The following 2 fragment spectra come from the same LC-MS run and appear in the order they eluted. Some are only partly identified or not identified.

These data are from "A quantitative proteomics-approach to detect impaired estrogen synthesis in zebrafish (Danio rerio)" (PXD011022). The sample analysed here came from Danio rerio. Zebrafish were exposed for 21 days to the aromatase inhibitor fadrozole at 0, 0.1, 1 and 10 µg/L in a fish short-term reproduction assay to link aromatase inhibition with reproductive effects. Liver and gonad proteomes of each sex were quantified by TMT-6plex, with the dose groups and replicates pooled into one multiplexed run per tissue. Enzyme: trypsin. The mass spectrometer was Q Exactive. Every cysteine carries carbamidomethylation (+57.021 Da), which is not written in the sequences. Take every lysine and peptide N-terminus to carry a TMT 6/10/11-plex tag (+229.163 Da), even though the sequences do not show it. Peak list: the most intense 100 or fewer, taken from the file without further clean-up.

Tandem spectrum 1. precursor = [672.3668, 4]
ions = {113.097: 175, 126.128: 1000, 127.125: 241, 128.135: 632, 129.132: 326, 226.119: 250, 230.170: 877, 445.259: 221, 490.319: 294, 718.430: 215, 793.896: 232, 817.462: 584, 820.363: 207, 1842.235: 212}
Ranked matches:
1. SQLTGTVNVEVDAAPQQDLNK with an M+1 precursor [60%]
Identified fragments: 126.128 = reporter ion; 127.125 = reporter ion; 128.135 = reporter ion; 129.132 = reporter ion; 226.119 = int. PQ; 230.170 = intact tag; 445.259 = b_2; 490.319 = y_2; 718.430 = y_4; 817.462 = b_6

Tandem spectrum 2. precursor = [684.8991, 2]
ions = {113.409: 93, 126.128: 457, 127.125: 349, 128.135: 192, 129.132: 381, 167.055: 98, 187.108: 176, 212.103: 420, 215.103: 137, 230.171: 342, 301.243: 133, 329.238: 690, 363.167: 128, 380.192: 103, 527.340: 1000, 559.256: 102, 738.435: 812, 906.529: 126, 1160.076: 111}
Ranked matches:
1. VPTPNVSVVDL [65%]
Identified fragments: 126.128 = reporter ion; 127.125 = reporter ion; 128.135 = reporter ion; 129.132 = reporter ion; 187.108 = int. VS; 212.103 = int. PN; 215.103 = int. VD; 230.171 = intact tag; 301.243 = a_1; 329.238 = b_1; 527.340 = b_3; 738.435 = b_5; 906.529 = b_7-H2O